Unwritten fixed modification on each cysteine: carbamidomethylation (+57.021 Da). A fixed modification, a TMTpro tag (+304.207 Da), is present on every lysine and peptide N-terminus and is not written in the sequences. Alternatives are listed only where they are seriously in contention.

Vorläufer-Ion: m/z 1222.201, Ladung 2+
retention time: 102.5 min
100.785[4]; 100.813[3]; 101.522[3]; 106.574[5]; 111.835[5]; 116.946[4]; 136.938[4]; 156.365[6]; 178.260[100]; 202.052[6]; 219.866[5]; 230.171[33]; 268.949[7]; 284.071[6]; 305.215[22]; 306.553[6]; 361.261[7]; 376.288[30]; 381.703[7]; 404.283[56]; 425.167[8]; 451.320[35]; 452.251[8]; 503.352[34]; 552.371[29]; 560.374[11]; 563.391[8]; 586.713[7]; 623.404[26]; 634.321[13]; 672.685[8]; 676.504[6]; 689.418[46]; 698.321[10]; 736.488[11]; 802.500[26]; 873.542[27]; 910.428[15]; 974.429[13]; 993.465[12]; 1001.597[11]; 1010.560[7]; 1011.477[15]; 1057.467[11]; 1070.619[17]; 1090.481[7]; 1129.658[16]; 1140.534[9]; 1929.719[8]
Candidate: VVGELAQQMIGYNLATK
Estimated probability: 0.99
Modifications: only the fixed ones; Monoisotopic mass: 2442.3802 Da; Protein: Succinate--CoA ligase [GDP-forming] subunit beta, mitochondrial (Suclg2, Q9Z2I8); Position in protein: 113-129; Measured neutral mass: 2442.387 Da; Stretches of unproven order: M9-I10, G11-N13
Annotation:
- 305.215: cleaved tag
- 376.288: a1
- 404.283: b1
- 451.320: y1
- 503.352: b2
- 552.371: y2
- 560.374: b3
- 623.404: y3
- 689.418: b4
- 736.488: y4
- 802.500: b5
- 873.542: b6
- 1001.597: b7
- 1070.619: y7
- 1129.658: b8

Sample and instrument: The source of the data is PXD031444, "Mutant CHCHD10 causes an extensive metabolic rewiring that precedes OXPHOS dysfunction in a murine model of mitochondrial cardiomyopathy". Species of origin: Mus musculus. Conditions of this sample: material: heart. Protease for the digest: trypsin. Which instrument and fragmentation? Orbitrap Fusion Lumos and HCD.